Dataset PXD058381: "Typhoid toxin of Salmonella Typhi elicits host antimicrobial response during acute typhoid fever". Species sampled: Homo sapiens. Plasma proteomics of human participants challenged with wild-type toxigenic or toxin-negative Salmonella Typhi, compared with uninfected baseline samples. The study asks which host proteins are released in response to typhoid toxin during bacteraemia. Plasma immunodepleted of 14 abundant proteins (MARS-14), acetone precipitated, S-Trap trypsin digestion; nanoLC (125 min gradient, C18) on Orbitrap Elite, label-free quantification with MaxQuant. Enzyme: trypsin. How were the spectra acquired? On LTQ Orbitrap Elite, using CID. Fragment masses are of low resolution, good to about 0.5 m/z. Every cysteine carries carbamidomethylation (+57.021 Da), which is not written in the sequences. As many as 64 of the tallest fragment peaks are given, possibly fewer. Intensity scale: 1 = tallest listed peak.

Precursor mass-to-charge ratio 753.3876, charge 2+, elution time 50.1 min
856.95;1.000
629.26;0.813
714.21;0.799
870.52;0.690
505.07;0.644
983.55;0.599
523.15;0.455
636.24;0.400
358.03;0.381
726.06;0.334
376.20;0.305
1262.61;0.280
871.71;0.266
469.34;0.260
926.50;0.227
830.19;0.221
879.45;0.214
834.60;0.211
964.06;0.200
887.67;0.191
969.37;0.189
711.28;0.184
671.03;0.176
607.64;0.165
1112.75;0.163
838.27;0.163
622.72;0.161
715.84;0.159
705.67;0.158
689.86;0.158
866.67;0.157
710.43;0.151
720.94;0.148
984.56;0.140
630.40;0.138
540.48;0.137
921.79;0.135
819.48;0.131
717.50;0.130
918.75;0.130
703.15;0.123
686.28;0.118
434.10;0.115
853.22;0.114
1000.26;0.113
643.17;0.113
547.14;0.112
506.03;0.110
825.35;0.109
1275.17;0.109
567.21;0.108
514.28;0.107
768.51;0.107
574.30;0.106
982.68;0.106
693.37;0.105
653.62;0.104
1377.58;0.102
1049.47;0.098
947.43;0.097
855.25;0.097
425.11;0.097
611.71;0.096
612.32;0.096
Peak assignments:
m/z 469.34: y4
m/z 629.26: y5 +C
m/z 870.52: y7 +IK
m/z 983.55: y8 +I
m/z 1112.75: y9 +E
m/z 523.15: b4
m/z 636.24: b5 +I
m/z 1262.61: b10
m/z 612.32: y5-NH3
m/z 376.20: b3-H2O
m/z 630.40: y5 isotope
m/z 871.71: y7 isotope
m/z 984.56: y8 isotope
Possible peptides:
1) [Formyl]-YTTEIIKCPQPK (85%)
Chemical formula: C67H108N16O21S
Monoisotopic mass: 1504.7596 Da
Precursor error: +0.7 ppm
Backbone bonds with an ion: 6 of 11
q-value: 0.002
From protein: Complement C1r subcomponent (C1R, P00736)
Protein positions: 302-313
Organism: Homo sapiens
Measured neutral mass: 1504.761 Da
Stretches of unproven order: Y1-T3, I6-K7, P9-Q10, P11-K12